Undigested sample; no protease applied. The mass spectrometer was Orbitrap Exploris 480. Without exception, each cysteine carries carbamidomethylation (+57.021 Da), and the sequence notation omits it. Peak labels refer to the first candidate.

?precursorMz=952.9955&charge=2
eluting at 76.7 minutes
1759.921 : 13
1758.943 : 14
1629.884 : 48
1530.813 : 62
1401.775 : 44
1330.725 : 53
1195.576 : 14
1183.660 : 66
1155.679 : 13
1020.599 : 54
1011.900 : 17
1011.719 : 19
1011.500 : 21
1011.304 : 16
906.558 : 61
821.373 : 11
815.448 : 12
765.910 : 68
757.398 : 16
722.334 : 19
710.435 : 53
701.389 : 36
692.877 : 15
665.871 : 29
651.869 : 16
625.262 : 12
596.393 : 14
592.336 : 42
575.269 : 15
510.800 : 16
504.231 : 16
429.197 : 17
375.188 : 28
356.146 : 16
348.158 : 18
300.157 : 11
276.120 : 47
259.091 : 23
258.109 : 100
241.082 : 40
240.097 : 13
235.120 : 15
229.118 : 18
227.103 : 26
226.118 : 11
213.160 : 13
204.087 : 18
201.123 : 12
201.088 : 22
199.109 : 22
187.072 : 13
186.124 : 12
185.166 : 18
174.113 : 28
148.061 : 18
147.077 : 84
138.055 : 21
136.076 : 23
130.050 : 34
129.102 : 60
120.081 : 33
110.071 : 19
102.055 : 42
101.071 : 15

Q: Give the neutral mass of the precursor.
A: 1903.976 Da, from (m/z − 1.00728) × 2.

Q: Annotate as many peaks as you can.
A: 147.08 = y1 +Q; 276.12 = y2 +E; 375.19 = y3 +V; 504.23 = y4 +E; 575.27 = y5 +A; 722.33 = y6 +F; 1195.58 = y10; 213.16 = b2 +LV; 596.39 = b5 +LNR; 710.44 = b6 +N; 906.56 = b8 +PV; 1020.60 = b9 +N; 510.80 = b9²⁺; 1183.66 = b10 +Y; 592.34 = b10²⁺; 1330.73 = b11 +F; 665.87 = b11²⁺; 1401.78 = b12 +A; 701.39 = b12²⁺; 1530.81 = b13 +E; 765.91 = b13²⁺; 1629.88 = b14 +V; 815.45 = b14²⁺; 1758.94 = b15 +E; 130.05 = y1-NH3; 258.11 = y2-H2O; 259.09 = y2-NH3; 692.88 = b12-NH3²⁺; 757.40 = b13-NH3²⁺; 185.17 = a2; 201.09 = int. AE; 201.12 = int. EV-CO; 229.12 = int. EV; 300.16 = int. AEV; 348.16 = int. FAE; 429.20 = int. AEVE; 101.07 = Q immonium; 102.06 = E immonium; 120.08 = F immonium; 136.08 = Y immonium

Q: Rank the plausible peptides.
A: {"LVLNRNPVNYFAEVEQ": "99%"}

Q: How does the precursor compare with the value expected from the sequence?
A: By calculation the m/z is 952.9969, which means an error of -1.5 ppm.

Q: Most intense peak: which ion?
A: It is y2-H2O at m/z 258.109: the last 2 residues (EQ), charge 1+ after loss of water.

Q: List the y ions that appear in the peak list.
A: y1, y2, y3, y4, y5, y6 and y10.